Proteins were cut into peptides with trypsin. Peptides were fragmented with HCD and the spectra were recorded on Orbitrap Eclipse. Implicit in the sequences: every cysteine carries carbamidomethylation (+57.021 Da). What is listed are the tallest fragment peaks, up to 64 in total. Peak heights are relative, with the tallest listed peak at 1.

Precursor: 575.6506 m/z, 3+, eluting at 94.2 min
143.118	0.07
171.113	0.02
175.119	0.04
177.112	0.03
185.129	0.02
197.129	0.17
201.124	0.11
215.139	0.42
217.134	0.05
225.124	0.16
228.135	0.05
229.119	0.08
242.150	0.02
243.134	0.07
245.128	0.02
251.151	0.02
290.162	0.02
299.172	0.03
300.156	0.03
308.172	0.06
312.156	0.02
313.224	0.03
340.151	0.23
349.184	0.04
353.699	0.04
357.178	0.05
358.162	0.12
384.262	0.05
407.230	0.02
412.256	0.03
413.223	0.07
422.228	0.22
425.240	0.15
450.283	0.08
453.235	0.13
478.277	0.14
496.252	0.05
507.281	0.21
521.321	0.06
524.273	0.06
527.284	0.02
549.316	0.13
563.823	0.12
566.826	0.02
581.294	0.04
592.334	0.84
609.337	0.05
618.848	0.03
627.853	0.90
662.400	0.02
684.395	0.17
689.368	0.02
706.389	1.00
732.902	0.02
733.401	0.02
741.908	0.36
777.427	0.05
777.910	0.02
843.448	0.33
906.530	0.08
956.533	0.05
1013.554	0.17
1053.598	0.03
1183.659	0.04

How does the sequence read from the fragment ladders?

The neutral mass of the precursor (m/z 575.6506, 3+) is 1723.930 Da.

y ions read from the C-terminal end; the starting point is water plus a proton (19.018):
y1 175.119: +156.101 = R
y3 349.184: +174.065 = possibly S + S
y4 496.252: +147.068 = F
y5 609.337: +113.085 = L/I
y6 706.389: +97.052 = P
y7 843.448: +137.059 = H
y8 956.533: +113.085 = L/I
y9 1013.554: +57.021 = G
y11 1183.659: +170.105 = a gap that fits A + V, or G + L/I (order open)
MH+ - last y ion: 541.28 = an unread stretch

Series: b; read from: N-terminus; start: a proton (1.007):
b2 243.134: +242.127 = a gap that fits E + L/I, or K + N (order open)
b3 358.162: +115.028 = D

Across the two ladders, b 358.162 to the complement of y 1183.659: 184.12 = a gap that fits A + L/I (order open)

That gives [242.127 Da]D[184.12 Da][170.105 Da]GLHPLF[174.065 Da]R; these steps do not settle the rest. Leu and Ile weigh the same, so both are written L.

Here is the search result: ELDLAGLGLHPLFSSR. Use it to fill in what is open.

Gap 242.127 -> EL (242.127)
Gap 184.12 -> LA (184.121)
Gap 170.105 -> GL (170.106)
Gap 174.065 -> SS (174.064)
The whole peptide comes to 1723.926 Da, against 1723.930 measured.

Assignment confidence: 99%
Fragment annotation:
int. GL-CO 143.118
int. GL 171.113
y1 175.119
int. LA 185.129
int. LD-CO 201.124
a2 215.139
b2-H2O 225.124
int. GLG 228.135
int. LD 229.119
int. LAG 242.150
b2 243.134
int. LH 251.151
int. AGLG 299.172
int. DLA 300.156
int. GLH 308.172
b3-H2O 340.151
y3 349.184
y6++ 353.699
int. DLAG 357.178
b3 358.162
y7-H2O++ 413.223
y7++ 422.228
b4-H2O 453.235
y4 496.252
y9++ 507.281
b5-H2O 524.273
y10++ 563.823
b6-H2O 581.294
y11++ 592.334
y5 609.337
y12-H2O++ 618.848
y12++ 627.853
y13++ 684.395
y6-NH3 689.368
y6 706.389
y14-H2O++ 732.902
y14-NH3++ 733.401
y14++ 741.908
y7 843.448
y8 956.533
y9 1013.554
y11 1183.659